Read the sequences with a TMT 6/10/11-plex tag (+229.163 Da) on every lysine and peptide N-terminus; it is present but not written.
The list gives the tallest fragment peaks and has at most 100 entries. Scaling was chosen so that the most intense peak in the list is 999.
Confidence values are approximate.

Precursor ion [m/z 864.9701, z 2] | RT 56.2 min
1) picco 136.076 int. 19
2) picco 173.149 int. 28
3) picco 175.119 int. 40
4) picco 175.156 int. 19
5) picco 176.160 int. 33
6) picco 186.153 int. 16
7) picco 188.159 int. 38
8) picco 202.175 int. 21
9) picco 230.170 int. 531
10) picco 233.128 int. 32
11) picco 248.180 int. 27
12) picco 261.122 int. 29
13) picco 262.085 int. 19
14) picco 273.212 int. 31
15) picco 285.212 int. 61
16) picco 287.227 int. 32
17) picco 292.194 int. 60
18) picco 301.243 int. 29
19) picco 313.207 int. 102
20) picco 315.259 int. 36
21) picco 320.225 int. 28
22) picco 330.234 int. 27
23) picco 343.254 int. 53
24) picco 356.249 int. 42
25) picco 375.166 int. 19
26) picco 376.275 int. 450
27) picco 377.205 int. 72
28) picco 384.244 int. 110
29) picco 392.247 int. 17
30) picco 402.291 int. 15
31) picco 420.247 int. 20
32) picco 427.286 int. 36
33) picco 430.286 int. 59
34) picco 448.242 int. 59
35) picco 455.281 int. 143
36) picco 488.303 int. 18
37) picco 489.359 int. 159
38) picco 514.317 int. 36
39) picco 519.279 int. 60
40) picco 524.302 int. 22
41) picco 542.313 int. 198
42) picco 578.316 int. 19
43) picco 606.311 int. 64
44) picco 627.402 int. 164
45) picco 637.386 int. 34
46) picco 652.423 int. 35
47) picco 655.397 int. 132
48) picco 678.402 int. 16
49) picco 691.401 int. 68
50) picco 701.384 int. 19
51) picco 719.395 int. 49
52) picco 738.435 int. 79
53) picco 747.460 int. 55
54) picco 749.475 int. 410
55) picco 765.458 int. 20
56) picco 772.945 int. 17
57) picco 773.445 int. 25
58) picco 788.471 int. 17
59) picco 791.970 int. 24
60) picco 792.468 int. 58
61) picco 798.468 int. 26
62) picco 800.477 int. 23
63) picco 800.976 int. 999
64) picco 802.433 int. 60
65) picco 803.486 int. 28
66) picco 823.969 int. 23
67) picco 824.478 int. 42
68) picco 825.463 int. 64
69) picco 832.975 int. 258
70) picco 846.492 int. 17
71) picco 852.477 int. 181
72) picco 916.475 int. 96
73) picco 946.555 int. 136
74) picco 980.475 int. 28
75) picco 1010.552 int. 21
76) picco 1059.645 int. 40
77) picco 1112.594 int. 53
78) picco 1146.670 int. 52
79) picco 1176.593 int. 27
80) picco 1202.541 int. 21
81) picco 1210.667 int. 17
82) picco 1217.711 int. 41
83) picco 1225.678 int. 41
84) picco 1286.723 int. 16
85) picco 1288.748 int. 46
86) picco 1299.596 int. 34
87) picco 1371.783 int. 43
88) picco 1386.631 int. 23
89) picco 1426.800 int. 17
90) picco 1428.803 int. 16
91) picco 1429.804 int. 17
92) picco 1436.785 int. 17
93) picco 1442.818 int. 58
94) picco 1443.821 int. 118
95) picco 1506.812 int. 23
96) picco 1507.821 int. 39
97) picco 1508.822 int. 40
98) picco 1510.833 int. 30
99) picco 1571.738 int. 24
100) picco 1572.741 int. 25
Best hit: M(ox)AASIM(ox)NPYIK, 0.99
Chemical formula: C71[13C]8H131N15[15N]2O21S2 | Precursor error: -5.8 ppm | Bonds covered: 9 of 10 | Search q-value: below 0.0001 | Protein match: ATP synthase peripheral stalk subunit OSCP, mitochondrial (ATP5PO, A0A9L0SXV8) | Position in protein: 88-98 | Neutral mass: 1727.926 Da
Matched peaks: y1 (376.275); y2 (489.359); y3 (652.423); y4 (749.475); y6 (1010.552); y8 (1210.667); b1 (377.205); b2 (448.242); b3 (519.279); b4 (606.311); b5 (719.395); b7 (980.475); y5-17 (846.492); y6-64 (946.555); y7-64 (1059.645); y8-64 (1146.670); y9-64 (1217.711); y10-64 (1288.748); b2-64 (384.244); b3-64 (455.281); b4-64 (542.313); b5-64 (655.397); b5-18 (701.384); b6-64 (802.433); b7-64 (916.475); b9-64 (1176.593); a2 (420.247); a4 (578.316); a5 (691.401); precursor-64(2+) (832.975); internal IM(ox)N (375.166); imm. Y (136.076); intact tag (230.170)

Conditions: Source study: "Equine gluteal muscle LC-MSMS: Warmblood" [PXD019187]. Sample origin: Equus caballus. Sample details: strain: Warmblood; material: gluteus medius muscle; mixed groups: myofibrillar myopathy and control horses in one TMT10 set; extract: RIPA buffer protein extract, tryptic peptides. The digest was prepared with trypsin. Acquisition was done on Q Exactive HF.